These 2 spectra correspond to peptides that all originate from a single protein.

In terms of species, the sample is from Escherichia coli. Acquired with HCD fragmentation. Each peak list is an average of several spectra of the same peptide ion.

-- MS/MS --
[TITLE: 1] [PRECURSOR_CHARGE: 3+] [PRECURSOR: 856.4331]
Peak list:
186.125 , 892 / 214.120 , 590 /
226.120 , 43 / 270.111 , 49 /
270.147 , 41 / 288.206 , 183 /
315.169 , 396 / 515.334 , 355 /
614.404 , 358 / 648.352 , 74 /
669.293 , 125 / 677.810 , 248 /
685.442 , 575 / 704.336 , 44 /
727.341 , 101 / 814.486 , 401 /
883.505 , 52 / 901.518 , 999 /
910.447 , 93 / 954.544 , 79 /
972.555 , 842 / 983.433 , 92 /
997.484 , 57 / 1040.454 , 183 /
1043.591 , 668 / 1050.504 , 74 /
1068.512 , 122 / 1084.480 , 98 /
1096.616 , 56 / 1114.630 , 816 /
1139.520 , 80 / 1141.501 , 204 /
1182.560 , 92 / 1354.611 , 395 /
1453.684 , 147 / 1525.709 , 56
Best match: (cam)-GVTPVHFDSANDGVAAASEAVNLLR (firm, 98%)
Interpreted peaks:
m/z 288.21: y2
m/z 515.33: y4
m/z 614.40: y5
m/z 685.44: y6
m/z 814.49: y7
m/z 901.52: y8
m/z 972.56: y9
m/z 1043.59: y10
m/z 1114.63: y11
m/z 214.12: b2
m/z 315.17: b3
m/z 648.35: b6
m/z 910.45: b8
m/z 997.48: b9
m/z 1068.51: b10
m/z 1182.56: b11
m/z 1354.61: b13
m/z 677.81: b13^2+
m/z 1453.68: b14
m/z 727.34: b14^2+
m/z 883.51: y8-H2O
m/z 954.54: y9-H2O
m/z 1096.62: y11-H2O
m/z 1050.50: b10-H2O
m/z 669.29: b13-NH3^2+
m/z 186.13: a2

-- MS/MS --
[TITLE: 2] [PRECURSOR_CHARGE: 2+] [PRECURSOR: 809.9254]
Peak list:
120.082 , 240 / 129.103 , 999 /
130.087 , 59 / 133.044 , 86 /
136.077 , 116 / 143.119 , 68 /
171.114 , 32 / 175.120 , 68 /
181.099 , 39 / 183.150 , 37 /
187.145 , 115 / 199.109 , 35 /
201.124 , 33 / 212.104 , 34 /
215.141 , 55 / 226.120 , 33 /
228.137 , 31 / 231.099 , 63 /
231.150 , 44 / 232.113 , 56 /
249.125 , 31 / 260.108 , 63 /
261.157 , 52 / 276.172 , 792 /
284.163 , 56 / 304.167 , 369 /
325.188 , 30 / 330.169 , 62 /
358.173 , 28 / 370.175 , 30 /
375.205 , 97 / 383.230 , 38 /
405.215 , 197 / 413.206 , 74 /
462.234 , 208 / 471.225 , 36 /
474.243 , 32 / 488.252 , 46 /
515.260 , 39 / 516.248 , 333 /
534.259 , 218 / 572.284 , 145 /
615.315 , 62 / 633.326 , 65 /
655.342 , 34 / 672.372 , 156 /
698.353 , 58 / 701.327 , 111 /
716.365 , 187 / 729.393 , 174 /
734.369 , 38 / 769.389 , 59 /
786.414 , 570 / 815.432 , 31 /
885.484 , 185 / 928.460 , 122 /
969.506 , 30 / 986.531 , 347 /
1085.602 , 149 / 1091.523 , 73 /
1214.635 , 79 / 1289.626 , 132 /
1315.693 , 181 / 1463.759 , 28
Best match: (cam)-VFTEVTVGGPLSNNK (firm, 99%)
Interpreted peaks:
m/z 261.16: y2
m/z 375.21: y3
m/z 462.23: y4
m/z 672.37: y6
m/z 729.39: y7
m/z 786.41: y8
m/z 885.48: y9
m/z 986.53: y10
m/z 1085.60: y11
m/z 1214.64: y12
m/z 1315.69: y13
m/z 304.17: b2
m/z 405.22: b3
m/z 534.26: b4
m/z 633.33: b5
m/z 734.37: b6
m/z 130.09: y1-NH3
m/z 358.17: y3-NH3
m/z 655.34: y6-NH3
m/z 769.39: y8-NH3
m/z 969.51: y10-NH3
m/z 516.25: b4-H2O
m/z 615.32: b5-H2O
m/z 716.37: b6-H2O
m/z 815.43: b7-H2O
m/z 129.10: a1
m/z 276.17: a2
m/z 201.12: VT internal
m/z 212.10: GGP internal
m/z 231.10: TE internal
m/z 249.13: FT internal
m/z 325.19: GGPL internal
m/z 330.17: TEV internal
m/z 120.08: imm F

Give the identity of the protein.
Pyruvate kinase II (pykA, P21599).

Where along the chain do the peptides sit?
VFTEVTVGGPLSNNK (146-160), GVTPVHFDSANDGVAAASEAVNLLR (422-446).

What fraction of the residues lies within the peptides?
They cover 40 of 480 residues (8%).